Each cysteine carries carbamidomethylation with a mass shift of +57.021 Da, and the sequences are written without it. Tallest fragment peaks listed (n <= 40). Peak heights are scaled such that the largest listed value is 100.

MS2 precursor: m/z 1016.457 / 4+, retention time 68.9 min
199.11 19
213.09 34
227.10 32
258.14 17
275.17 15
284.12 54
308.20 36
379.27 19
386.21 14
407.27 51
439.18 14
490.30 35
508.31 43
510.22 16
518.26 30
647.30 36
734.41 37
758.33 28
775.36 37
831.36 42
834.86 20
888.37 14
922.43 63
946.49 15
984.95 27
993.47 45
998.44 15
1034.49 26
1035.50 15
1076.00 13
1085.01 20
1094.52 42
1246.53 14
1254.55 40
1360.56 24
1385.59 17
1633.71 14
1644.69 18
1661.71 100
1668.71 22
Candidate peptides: {"NECFLSHKDDNPGFPPLVTPEPDAMCTAFQENEQK": "firm"}
Modifications: only the fixed ones; Chemical formula: C175H260N46O60S3; Share of listed intensity explained: 88%; Cleavages seen: 17 of 34; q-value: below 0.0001; From protein: Albumin (ALB, A0A6J2DJK1); Position in protein: 123-157; Observed mass: 4061.799 Da
Peak identities:
199.11 19 internal TP
213.09 34 internal PD
227.10 32 internal PE
258.14 17 y2-NH3
275.17 15 y2
284.12 54 internal PDA
308.20 36 internal PPL
379.27 19 none
386.21 14 y3-H2O
407.27 51 internal PPLV
439.18 14 internal PEPD
490.30 35 none
508.31 43 internal PPLVT
510.22 16 internal PEPDA
518.26 30 y4
647.30 36 y5
734.41 37 none
758.33 28 y6-NH3
775.36 37 y6
831.36 42 b14++
834.86 20 y14++
888.37 14 b7
922.43 63 y7
946.49 15 none
984.95 27 b17++
993.47 45 y8
998.44 15 none
1034.49 26 b18++
1035.50 15 none
1076.00 13 b19-H2O++
1085.01 20 b19++
1094.52 42 y9
1246.53 14 b10
1254.55 40 y10
1360.56 24 b11
1385.59 17 y11
1633.71 14 a14
1644.69 18 b14-NH3
1661.71 100 b14
1668.71 22 y14

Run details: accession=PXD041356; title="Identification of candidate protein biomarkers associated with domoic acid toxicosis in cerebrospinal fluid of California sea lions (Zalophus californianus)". Taxon: Zalophus californianus. Digestion of the proteins employed trypsin. Spectra were acquired on Orbitrap Fusion Lumos.